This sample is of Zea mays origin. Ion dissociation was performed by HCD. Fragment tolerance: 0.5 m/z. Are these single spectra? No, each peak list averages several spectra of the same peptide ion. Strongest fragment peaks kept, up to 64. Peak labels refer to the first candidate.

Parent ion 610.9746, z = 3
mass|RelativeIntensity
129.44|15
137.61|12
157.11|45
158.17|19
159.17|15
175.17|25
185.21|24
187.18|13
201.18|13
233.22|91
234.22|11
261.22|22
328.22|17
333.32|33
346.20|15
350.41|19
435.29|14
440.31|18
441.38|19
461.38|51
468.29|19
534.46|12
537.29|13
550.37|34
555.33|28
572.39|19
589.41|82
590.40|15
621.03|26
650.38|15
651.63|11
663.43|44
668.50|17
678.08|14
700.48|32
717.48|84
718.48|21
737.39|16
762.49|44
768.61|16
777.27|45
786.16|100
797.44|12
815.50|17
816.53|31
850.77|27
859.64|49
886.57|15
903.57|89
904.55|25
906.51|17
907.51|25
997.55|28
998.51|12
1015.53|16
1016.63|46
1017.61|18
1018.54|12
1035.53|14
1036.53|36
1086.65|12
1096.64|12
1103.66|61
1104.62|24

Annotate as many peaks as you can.
157.11  y1-H2O
175.17  y1
233.22  a2
261.22  b2
333.32  y3
461.38  y4
572.39  y5-NH3
589.41  y5
590.40  y5 13C
621.03  y11^2
678.08  y12^2
700.48  y6-NH3 or a6
717.48  y6
718.48  y6 13C
786.16  y14^2
797.44  b7-H2O
815.50  b7
816.53  y7
859.64  y15^2
886.57  y8-NH3
903.57  y8
904.55  y8 13C
997.55  b9-H2O
998.51  b9-H2O 13C
1015.53  b9
1016.63  y9
1017.61  y9 13C
1086.65  y10-NH3 or a10
1096.64  b10-H2O
1103.66  y10
1104.62  y10 13C

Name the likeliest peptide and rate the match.
LFSENHSISVQQQSAR (prob. 99%)

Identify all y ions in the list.
y1, y3, y4, y5, y6, y7, y8, y9, y10, y11, y12, y14 and y15.

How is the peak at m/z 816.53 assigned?
The peak at m/z 816.53 is y7: the last 7 residues (VQQQSAR), charge 1+.